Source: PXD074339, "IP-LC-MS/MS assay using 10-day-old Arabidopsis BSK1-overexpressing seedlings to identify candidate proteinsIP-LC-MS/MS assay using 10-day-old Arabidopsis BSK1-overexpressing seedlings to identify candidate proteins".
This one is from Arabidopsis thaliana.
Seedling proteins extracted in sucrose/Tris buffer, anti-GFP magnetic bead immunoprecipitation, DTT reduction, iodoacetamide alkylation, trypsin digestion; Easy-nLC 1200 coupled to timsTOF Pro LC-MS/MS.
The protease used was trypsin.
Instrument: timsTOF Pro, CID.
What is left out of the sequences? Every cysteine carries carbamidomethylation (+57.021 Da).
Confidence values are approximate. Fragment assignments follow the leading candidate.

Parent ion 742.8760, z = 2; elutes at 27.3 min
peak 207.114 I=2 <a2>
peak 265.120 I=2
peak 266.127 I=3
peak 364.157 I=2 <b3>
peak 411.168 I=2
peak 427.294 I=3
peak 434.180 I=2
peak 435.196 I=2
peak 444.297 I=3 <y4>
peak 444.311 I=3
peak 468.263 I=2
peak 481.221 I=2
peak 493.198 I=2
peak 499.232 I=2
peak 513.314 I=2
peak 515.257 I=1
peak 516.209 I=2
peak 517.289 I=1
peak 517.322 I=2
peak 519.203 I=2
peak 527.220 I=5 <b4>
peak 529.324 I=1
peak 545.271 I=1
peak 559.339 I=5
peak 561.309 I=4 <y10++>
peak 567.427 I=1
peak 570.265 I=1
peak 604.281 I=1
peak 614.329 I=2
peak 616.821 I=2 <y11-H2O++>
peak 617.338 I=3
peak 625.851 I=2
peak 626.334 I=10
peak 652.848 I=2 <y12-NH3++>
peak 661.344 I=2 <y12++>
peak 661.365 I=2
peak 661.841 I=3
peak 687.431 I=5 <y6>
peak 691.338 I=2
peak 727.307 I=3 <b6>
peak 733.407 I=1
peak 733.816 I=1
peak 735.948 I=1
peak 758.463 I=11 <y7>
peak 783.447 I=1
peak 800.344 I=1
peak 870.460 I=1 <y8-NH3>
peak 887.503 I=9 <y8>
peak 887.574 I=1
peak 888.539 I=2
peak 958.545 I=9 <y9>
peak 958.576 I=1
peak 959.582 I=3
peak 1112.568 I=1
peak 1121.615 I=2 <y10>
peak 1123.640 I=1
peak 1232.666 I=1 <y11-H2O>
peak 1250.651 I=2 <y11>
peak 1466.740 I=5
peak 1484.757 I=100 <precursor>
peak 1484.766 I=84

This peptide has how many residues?
It contains 13 residues.

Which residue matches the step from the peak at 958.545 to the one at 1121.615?
The observed gap, 163.070, agrees with the residue mass of tyrosine (Y), 163.063.

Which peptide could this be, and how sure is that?
YAEYAEAKDLGVR
Confidence in the match: confident, 99%
Alternatives: none found